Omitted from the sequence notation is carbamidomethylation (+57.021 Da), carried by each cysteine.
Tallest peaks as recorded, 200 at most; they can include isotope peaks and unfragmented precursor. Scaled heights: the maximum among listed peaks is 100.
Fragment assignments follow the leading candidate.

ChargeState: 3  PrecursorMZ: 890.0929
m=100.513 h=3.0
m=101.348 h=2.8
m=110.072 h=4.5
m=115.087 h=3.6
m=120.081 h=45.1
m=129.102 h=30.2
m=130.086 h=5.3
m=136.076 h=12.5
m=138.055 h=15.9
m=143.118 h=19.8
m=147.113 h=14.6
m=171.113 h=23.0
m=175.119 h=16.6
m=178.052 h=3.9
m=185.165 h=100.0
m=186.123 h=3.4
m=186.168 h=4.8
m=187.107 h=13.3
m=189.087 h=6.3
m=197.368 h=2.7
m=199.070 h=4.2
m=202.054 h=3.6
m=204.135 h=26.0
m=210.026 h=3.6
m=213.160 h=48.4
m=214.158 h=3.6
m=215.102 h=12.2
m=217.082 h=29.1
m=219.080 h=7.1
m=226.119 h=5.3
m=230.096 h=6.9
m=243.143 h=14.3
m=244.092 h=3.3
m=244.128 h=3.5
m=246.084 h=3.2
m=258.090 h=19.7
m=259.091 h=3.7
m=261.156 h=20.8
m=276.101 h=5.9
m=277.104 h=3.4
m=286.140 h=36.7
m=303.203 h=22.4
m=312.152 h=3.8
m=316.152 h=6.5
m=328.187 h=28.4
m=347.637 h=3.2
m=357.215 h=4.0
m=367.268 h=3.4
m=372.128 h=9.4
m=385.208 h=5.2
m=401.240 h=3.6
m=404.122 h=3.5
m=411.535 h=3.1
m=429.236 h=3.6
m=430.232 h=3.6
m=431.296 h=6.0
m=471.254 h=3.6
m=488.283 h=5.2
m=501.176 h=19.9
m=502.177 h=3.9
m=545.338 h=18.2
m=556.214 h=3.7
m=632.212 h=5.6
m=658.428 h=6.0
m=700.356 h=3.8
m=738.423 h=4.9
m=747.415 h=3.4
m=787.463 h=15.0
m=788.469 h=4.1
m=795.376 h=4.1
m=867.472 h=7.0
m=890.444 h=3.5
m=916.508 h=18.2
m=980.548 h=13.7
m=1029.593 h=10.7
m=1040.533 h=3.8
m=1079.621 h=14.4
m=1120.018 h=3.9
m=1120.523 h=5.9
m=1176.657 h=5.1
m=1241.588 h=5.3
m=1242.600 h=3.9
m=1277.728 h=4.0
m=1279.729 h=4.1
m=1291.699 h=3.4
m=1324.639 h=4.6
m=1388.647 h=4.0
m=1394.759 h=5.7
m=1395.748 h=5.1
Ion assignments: 120.08 -> imm(F), 129.10 -> y1-H2O, 130.09 -> y1-NH3, 147.11 -> y1, 185.17 -> a2, 186.12 -> y2-H2O, 186.17 -> a2 M+1, 187.11 -> y2-NH3, 189.09 -> int(DT-CO), 199.07 -> int(DT-H2O), 204.14 -> y2, 213.16 -> b2, 215.10 -> int(VD), 217.08 -> int(DT), 230.10 -> int(PC-CO), 243.14 -> int(NK), 244.09 -> int(NE), 258.09 -> int(PC), 259.09 -> int(EE), 303.20 -> y3, 316.15 -> int(VDT), 328.19 -> b3, 401.24 -> a4, 404.12 -> int(CNE), 429.24 -> b4, 431.30 -> y4, 501.18 -> int(PCNE), 502.18 -> int(PCNE) M+1, 545.34 -> y5, 632.21 -> int(PCNEM), 658.43 -> y6, 787.46 -> y7, 788.47 -> y7 M+1, 916.51 -> y8, 1029.59 -> y9, 1120.02 -> y19 2+, 1120.52 -> y19 2+ M+1, 1176.66 -> y10, 1277.73 -> y11
Putative peptide: IVDTPCNEMNTDTFLEEINKVGK at M+1 (confidence 0.85); or other (confidence 0.15)
Chemical formula: C113H183N29O41S2; Theoretical neutral mass: 2666.2568 Da; Share of listed intensity explained: 63%; Residues whose order the peaks leave open: I1-V2, P5-D12

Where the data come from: Organism of origin: Homo sapiens. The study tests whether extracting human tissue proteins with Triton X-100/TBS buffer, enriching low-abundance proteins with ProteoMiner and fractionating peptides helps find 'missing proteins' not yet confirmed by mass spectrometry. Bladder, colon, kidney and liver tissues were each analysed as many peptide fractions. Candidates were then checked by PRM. The sample: material: colon tissue; method: LC-MS/MS, Q Exactive HF. For digestion, trypsin was used. Method used for fragmentation: HCD.